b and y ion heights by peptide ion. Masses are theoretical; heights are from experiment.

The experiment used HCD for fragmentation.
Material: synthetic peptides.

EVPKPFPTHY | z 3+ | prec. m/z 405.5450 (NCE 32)
182.081 7 y1
229.118 4 b2
259.124 7 y4^2
319.140 66 y2
381.184 10 y6^2
420.188 20 y3
445.232 8 y7^2
493.758 3 y8^2
517.241 100 y4
664.309 17 y5
761.362 64 y6
889.457 2 y7

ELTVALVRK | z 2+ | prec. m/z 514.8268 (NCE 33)
147.113 28 y1
243.134 32 b2
293.705 3 y5^2
303.214 7 y2
343.240 8 y6^2
344.182 17 b3
393.763 28 y7^2
402.282 17 y3
443.250 3 b4
450.305 5 y8^2
515.366 12 y4
586.404 100 y5
685.472 38 y6
786.520 64 y7

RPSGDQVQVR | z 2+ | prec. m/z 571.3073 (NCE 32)
175.119 100 y1
370.688 19 b7^2
493.257 20 y9^2
513.242 87 b5
629.373 85 y5
641.300 17 b6
740.369 24 b7
868.427 36 b8
967.496 34 b9
985.506 91 y9

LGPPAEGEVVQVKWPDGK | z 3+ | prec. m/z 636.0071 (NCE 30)
147.113 4 y1
171.113 6 b2
204.134 46 y2
268.166 3 b3
319.161 4 y3
365.218 1 b4
365.698 3 y6^2
416.214 36 y4
479.261 3 y8^2
528.795 5 y9^2
578.330 3 y10^2
602.293 27 y5
671.362 10 y12^2
730.388 22 y6
735.883 12 y13^2
751.362 1 b8
771.402 15 y14^2
819.928 100 y15^2
829.457 20 y7
850.430 3 b9
868.454 25 y16^2
896.965 15 y17^2
957.515 16 y8
1056.584 9 y9
1155.652 4 y10
1341.716 3 y12

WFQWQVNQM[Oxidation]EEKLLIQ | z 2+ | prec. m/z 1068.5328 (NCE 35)
147.076 88 y1
260.160 48 y2
334.155 96 b2
373.245 4 y3
462.214 100 b3
614.424 17 y5
648.293 14 b4
743.466 4 y6
776.352 21 b5
875.420 15 b6
989.463 6 b7

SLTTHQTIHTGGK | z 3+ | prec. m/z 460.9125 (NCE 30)
147.113 14 y1
201.123 39 b2
204.134 7 y2
250.135 13 y5^2
261.156 7 y3
362.203 27 y4
489.759 65 y9^2
499.262 24 y5
540.278 30 b5
540.283 30 y10^2
590.807 100 y11^2
647.349 9 y12^2
713.394 12 y7
841.453 17 y8

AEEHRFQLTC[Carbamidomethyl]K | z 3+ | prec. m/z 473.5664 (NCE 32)
147.113 32 y1
201.087 60 b2
307.143 56 y2
312.148 7 b5^2
330.130 2 b3
385.683 4 b6^2
408.191 38 y3
449.712 30 b7^2
467.188 4 b4
476.755 35 y7^2
506.254 14 b8^2
521.275 23 y4
545.285 100 y8^2
556.778 7 b9^2
609.806 97 y9^2
623.290 8 b5
636.793 2 b10^2
649.334 4 y5
674.327 41 y10^2
770.358 3 b6
796.402 9 y6
898.417 6 b7
952.503 4 y7
1011.501 3 b8
1089.562 2 y8
1112.548 1 b9

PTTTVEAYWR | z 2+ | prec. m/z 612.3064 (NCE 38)
175.119 76 y1
199.108 67 b2
300.155 25 b3
361.198 26 y2
401.203 19 b4
412.208 1 y6^2
500.271 1 b5
524.262 24 y3
595.299 95 y4
724.341 95 y5
823.410 60 y6
924.457 66 y7
1025.505 100 y8
1126.553 73 y9

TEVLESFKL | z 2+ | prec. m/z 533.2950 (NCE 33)
132.102 2 y1
231.098 100 b2
260.197 23 y2
330.166 25 b3
368.716 1 y6^2
407.265 9 y3
418.250 1 y7^2
443.250 2 b4
494.297 17 y4
572.293 1 b5
623.340 22 y5
659.325 1 b6
736.424 31 y6
835.492 40 y7
964.535 4 y8

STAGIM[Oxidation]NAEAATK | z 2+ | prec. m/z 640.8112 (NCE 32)
147.113 16 y1
189.087 33 b2
248.160 32 y2
260.124 4 b3
317.146 47 b4
319.198 24 y3
390.235 33 y4
426.200 25 y8^2
430.230 8 b5
482.742 17 y9^2
511.253 11 y10^2
519.277 32 y5
546.771 32 y11^2
577.265 2 b6
590.314 26 y6
597.295 3 y12^2
691.308 1 b7
704.357 61 y7
762.345 2 b8
851.393 100 y8
891.388 1 b9
964.477 13 y9
1021.498 48 y10
1092.535 23 y11

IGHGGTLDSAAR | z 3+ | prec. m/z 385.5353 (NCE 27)
159.100 1 y3^2
171.113 1 b2
175.119 16 y1
202.616 6 y4^2
246.156 35 y2
260.130 2 y5^2
262.135 1 b6^2
308.172 8 b3
316.672 1 y6^2
317.193 40 y3
318.677 1 b7^2
365.193 3 b4
376.190 6 b8^2
404.225 93 y4
419.706 1 b9^2
422.215 5 b5
424.217 1 y9^2
519.252 100 y5
521.257 5 y11^2
523.262 60 b6
632.336 4 y6
636.346 12 b7
751.373 9 b8
838.405 1 b9
847.427 1 y9